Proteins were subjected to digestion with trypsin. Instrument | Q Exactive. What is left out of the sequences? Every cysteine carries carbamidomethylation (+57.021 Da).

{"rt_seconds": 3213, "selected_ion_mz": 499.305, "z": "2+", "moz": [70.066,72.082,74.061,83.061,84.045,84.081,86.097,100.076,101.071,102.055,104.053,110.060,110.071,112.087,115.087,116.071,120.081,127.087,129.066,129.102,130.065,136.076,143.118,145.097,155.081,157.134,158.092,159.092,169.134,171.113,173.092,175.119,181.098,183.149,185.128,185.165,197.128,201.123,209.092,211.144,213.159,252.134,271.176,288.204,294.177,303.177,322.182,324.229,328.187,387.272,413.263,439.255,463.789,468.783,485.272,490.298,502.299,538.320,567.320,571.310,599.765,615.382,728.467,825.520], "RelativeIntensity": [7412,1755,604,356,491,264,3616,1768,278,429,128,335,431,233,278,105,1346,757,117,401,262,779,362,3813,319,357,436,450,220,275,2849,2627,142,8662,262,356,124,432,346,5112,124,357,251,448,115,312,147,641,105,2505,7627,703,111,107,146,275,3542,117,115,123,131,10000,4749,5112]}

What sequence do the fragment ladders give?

Given a precursor m/z of 499.305 and a charge of 2+, the neutral mass equals 996.595 Da.

y ions in order from the C-terminus, measured from water plus a proton (19.018):
y1 175.119: +156.101 = R
y2 288.204: +113.085 = L/I
y3 387.272: +99.068 = V
y4 502.299: +115.027 = D
y5 615.382: +113.083 = L/I
y6 728.467: +113.085 = L/I
y7 825.520: +97.053 = P
Delta mass, final y ion to intact peptide (MH+): 172.08 = a gap, perhaps A + T

Result: [gap 172.08]PLLDVLR, incomplete where a mass is shown. L is written for L/I.

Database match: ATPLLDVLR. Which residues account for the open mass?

172.08 Da is AT, whose residues add up to 172.085.
Whole peptide: calculated 996.597 Da, measured 996.595.

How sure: almost certain
Peak annotations: 615.382 is y5+, 183.149 is internal PL-CO, 413.263 is y7++, 70.066 is Imm-P, 211.144 is internal PL, 825.520 is y7+, 728.467 is y6+, 145.097 is a2+, 86.097 is Imm-L/I, 502.299 is y4+, 173.092 is b2+, 175.119 is y1+, 387.272 is y3+, 72.082 is Imm-V, 439.255 is internal PLLD, 324.229 is internal PLL, 74.061 is Imm-T, 288.204 is y2+, 158.092 is y1-NH3+, 252.134 is b3-H2O+, 185.165 is internal VL-CO, 155.081 is b2-H2O+, 490.298 is precursor-H2O++, 271.176 is y2-NH3+, 112.087 is Imm-R-NH3, 485.272 is y4-NH3+, 213.159 is internal VL, 463.789 is y8++, 328.187 is internal LDV